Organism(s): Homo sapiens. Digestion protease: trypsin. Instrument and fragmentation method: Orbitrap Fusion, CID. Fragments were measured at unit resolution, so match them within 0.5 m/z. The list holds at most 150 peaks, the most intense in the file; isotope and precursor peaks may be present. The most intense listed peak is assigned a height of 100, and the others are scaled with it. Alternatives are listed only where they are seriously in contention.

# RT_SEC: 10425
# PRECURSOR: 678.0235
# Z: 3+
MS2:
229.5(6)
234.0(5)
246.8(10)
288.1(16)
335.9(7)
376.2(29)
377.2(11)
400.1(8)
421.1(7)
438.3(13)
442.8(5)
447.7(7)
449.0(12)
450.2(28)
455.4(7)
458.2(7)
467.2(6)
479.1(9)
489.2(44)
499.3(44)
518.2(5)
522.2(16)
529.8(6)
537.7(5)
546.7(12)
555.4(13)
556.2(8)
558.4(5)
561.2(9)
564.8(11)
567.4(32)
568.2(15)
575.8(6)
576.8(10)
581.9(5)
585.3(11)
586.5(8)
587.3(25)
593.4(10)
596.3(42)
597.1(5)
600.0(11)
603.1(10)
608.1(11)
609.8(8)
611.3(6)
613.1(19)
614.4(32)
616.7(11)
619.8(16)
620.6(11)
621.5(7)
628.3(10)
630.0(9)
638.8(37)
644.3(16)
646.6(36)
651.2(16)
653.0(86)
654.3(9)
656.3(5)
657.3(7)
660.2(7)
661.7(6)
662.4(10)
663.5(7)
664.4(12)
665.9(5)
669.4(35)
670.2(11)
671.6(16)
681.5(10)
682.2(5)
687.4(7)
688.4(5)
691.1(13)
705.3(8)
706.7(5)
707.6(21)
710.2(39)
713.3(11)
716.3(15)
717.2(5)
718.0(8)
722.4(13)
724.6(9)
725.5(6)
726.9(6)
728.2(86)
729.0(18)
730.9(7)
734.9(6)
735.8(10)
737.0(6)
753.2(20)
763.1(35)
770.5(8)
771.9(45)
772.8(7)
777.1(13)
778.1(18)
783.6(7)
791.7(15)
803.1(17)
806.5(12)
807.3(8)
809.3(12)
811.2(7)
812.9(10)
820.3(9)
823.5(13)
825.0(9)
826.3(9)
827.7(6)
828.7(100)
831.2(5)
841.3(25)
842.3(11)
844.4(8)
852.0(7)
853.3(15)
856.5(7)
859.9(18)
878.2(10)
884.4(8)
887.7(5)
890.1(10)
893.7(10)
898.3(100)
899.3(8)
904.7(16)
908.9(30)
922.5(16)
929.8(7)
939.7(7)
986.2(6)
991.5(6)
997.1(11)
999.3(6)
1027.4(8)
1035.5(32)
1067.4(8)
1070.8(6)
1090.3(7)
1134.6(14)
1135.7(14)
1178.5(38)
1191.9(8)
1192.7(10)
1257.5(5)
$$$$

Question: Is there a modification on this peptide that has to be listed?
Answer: Yes. What should be reported: carbamidomethylation on C17.

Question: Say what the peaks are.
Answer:
y3 +DC[+57.0215]R: 450.2
y4 +Y: 613.1
y5 +D: 728.2
y6 +I: 841.3
y6^2: 421.1
y7 +G: 898.3
y8^2 +V: 499.3
b7: 722.4
b9 +SI: 922.5
b10 +I: 1035.5
b10^2: 518.2
b11 +V: 1134.6
b12^2 +G: 596.3
b13^2 +I: 653.0
b14^2 +D: 710.2
b8 or y14^2: 809.3
y5 iso1: 729.0
y6 iso1: 842.3
y7 iso1: 899.3

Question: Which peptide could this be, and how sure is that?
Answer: TLLSLHGSIIVGIDYDC[+57.0215]R
Confidence: high